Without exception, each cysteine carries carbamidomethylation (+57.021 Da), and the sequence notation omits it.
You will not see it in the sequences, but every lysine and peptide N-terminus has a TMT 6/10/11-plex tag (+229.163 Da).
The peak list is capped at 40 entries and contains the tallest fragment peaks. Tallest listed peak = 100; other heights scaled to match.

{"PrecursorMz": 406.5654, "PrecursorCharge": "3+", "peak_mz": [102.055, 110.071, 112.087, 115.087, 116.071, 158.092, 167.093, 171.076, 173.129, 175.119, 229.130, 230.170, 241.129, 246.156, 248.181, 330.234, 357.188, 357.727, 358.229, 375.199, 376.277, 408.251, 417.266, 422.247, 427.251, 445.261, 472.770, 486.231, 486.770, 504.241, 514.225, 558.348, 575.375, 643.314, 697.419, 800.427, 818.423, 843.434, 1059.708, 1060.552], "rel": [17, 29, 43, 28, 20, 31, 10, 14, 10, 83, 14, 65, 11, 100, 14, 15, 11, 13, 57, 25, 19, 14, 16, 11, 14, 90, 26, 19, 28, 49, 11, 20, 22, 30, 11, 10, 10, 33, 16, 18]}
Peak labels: 102.055 -> imm(E), 112.087 -> imm(R-17), 158.092 -> y1-17, 175.119 -> y1, 229.130 -> y2-17, 230.170 -> cleaved tag, 246.156 -> y2, 330.234 -> a1, 357.188 -> y3-18, 357.727 -> b4(2+), 358.229 -> b1, 375.199 -> y3, 417.266 -> a2, 422.247 -> b5(2+), 427.251 -> b2-18, 445.261 -> b2, 486.231 -> y4-18, 486.770 -> b6(2+), 504.241 -> y4, 558.348 -> b3, 643.314 -> y5-17, 697.419 -> b4-17, 843.434 -> y7-17
Rank 1: QSLREEAR
Posterior probability: 0.99
Modified residues: only the fixed ones
Chemical formula: C47[13C]4H89N16[15N]O17
Precursor error: +1.4 ppm
Bond coverage: 7 of 7
Protein match: Proline-serine-threonine phosphatase-interacting protein 2 (PSTPIP2, Q9H939)
Position in protein: 96-103
Observed mass: 1216.674 Da
Cleavage: one end was not made by the enzyme

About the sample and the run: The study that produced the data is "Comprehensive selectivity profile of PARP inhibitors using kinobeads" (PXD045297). The sample originates from Homo sapiens. The enzyme used for digestion was trypsin.